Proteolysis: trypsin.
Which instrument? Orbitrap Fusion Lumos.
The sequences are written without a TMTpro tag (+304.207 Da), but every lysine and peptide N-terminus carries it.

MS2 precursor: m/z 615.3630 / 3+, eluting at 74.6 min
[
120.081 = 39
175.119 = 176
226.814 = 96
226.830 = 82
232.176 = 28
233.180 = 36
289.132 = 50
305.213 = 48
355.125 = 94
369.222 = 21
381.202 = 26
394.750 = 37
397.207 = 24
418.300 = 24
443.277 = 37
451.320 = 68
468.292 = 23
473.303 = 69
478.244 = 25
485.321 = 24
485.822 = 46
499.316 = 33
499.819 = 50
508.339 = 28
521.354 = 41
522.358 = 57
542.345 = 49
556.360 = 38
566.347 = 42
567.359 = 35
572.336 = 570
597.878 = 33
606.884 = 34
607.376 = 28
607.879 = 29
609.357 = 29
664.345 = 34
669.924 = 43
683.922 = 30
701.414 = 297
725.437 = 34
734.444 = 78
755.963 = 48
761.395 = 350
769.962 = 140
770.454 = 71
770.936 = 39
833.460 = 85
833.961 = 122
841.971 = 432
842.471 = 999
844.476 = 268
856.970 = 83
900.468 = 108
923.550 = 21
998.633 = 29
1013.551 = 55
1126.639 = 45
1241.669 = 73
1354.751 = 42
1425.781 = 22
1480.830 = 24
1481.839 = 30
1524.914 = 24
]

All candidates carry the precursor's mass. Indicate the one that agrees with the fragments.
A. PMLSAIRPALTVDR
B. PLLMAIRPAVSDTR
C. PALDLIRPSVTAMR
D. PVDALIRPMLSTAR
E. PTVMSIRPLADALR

C fits best. b and y ions matched to peaks: 1 for A, 2 for B, 12 for C, 1 for D and 1 for E.

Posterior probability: 0.99
Marked peaks: 572.34: y(10)(2+); 761.40: y(7); 701.41: b(4); 175.12: y(1); 769.96: b(12)(2+); 900.47: y(8)-17; 734.44: b(11)(2+); 1241.67: y(11)-17; 473.30: b(2); 1013.55: y(9)-17; 289.13: y(2)-17; 542.35: b(7)(2+); 305.21: whole tag; 1126.64: y(10)-17; 1354.75: y(12)-17; 664.35: y(6); 725.44: b(11)-18(2+); 683.92: b(10)(2+); 609.36: parent-18(3+); 381.20: y(7)(2+); 478.24: y(4); 1425.78: y(13)-17